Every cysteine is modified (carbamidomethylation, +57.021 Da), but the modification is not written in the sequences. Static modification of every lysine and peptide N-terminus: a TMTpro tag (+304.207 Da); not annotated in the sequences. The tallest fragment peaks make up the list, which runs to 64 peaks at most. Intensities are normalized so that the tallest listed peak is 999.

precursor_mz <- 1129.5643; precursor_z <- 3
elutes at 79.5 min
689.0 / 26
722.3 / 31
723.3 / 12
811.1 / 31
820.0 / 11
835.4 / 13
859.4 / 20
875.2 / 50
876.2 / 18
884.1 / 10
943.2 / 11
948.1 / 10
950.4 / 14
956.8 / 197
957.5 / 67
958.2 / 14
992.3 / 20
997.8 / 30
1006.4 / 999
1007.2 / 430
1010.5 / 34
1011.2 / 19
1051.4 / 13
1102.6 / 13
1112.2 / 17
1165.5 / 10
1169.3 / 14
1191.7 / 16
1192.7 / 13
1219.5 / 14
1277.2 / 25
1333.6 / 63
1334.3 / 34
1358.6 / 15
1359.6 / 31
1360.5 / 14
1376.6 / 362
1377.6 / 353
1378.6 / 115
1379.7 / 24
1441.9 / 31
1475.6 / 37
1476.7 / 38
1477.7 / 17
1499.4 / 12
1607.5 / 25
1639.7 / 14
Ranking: {"HPVIDVLLGEQDQYVPNNTDLSEDSER": "probable"}
Molecular formula: C139[13C]7H229N37[15N]2O53 | Calculated monoisotopic mass: 3385.6598 Da | Share of listed intensity explained: 64% | Protein: DNA mismatch repair protein Msh3 (MSH3, P20585) | Taxon: Homo sapiens | Precursor neutral mass: 3385.671 Da
Annotated peaks: 1006.4 -> b15²⁺, 1376.6 -> y12, 1377.6 -> y12 isotope, 956.8 -> b14²⁺, 1333.6 -> b21²⁺, 1476.7 -> y13 isotope, 1475.6 -> y13, 722.3 -> y6, 1359.6 -> y12-NH3, 689.0 -> y12²⁺, 1360.5 -> y12-NH3 isotope, 723.3 -> y6 isotope

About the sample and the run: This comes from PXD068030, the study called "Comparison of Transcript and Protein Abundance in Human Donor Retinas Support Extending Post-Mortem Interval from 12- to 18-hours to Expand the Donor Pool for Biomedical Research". Species of origin: Homo sapiens. Recorded for this sample: material: retina (macular punch inferior to fovea); mixed in multiplex: post-mortem interval 12 h and 18 h, 7 donors; fraction: high pH fraction 23% acetonitrile. Proteins were cut into peptides with trypsin. Fragmentation: CID; instrument: Orbitrap Eclipse. Fragment masses are of low resolution, good to about 0.5 m/z.